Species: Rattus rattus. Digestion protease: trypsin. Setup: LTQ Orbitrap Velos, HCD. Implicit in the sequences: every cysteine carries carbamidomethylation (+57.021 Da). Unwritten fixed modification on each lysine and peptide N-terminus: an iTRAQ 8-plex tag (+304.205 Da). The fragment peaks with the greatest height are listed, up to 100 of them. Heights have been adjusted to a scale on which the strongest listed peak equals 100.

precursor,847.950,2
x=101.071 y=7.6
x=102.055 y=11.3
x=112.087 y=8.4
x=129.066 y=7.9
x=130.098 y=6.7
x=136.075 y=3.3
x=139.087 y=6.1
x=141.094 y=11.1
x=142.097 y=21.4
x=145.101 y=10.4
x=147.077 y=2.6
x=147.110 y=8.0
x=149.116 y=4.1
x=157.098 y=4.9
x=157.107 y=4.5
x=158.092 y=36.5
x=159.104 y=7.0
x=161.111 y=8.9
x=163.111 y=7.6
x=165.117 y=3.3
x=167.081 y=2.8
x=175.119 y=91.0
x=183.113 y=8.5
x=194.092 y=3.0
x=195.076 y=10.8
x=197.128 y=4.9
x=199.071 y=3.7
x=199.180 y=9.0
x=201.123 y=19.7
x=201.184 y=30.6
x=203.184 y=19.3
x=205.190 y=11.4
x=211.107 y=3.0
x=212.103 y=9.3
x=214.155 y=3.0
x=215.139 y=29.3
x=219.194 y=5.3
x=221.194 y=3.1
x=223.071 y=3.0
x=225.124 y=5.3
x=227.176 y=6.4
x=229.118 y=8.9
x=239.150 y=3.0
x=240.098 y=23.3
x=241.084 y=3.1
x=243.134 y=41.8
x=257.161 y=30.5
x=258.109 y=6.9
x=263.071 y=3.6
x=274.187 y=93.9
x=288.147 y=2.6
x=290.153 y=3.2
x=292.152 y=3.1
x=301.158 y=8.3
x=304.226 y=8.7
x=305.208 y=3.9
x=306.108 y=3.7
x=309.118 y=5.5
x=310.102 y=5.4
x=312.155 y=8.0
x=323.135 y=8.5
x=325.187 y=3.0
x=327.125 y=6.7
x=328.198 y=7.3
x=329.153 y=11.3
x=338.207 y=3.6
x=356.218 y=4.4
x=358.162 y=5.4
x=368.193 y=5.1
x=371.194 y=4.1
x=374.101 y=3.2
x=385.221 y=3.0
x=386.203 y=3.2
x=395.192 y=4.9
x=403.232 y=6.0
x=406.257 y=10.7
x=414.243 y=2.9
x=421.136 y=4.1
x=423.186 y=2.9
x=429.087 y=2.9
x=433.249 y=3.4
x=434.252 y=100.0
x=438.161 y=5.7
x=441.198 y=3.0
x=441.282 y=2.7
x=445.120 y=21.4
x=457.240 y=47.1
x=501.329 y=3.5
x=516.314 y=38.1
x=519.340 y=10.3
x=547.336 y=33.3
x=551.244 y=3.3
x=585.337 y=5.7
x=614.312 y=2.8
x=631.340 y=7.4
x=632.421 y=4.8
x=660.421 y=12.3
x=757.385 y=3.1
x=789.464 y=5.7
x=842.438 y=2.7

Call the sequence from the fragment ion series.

The 2+ precursor at m/z 847.950 corresponds to a neutral mass of 1693.885 Da.

y series (read from the C-terminus; start 19.018, water plus a proton):
y1 175.119: +156.101 = R
y2 274.187: +99.068 = V
y3 403.232: +129.045 = E
y4 516.314: +113.082 = L/I
y5 631.340: +115.026 = D
From: last y ion; to: whole peptide (MH+); difference: 1063.55 = a stretch that the mass alone does not identify

b series, reading in from the N-terminus, initial value a proton (1.007):
b1 434.252: +433.245 = E with the terminal +304.21
b2 547.336: +113.084 = L/I
b3 660.421: +113.085 = L/I
b4 789.464: +129.043 = E

b 789.464 plus y 631.340 differs from the neutral mass plus two protons by 275.10 = tentatively M(+15.99) + Q, order unknown

Combined: ELLE[275.10]DLEVR. These steps give only the mass of each gap. L = Leu or Ile.

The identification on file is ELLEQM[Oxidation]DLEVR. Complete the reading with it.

275.10: QM[Oxidation], 275.094 by calculation
Calculated mass 1693.886 Da; observed 1693.885 Da.

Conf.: very strong, 99%
Peak assignments: 175.119 y1 +R, 274.187 y2 +V, 403.232 y3 +E, 516.314 y4 +L, 631.340 y5 +D, 434.252 b1 +E, 547.336 b2 +L, 660.421 b3 +L, 789.464 b4 +E, 157.107 y1-H2O, 158.092 y1-NH3, 257.161 y2-NH3, 385.221 y3-H2O, 386.203 y3-NH3, 614.312 y5-NH3, 842.438 y7-CH4SO, 406.257 a1, 519.340 a2, 632.421 a3, 199.180 int. LL-CO, 201.123 int. DL-CO, 215.139 int. LE-CO, 225.124 int. LE-H2O, 227.176 int. LL, 229.118 int. DL, 240.098 int. EQ-H2O, 243.134 int. LE, 258.109 int. EQ, 263.071 int. M[Oxidation]D, 338.207 int. LLE-H2O, 356.218 int. LLE, 358.162 int. DLE, 371.194 int. LEQ, 101.071 immonium Q, 102.055 immonium E, 112.087 immonium R-NH3, 305.208 whole tag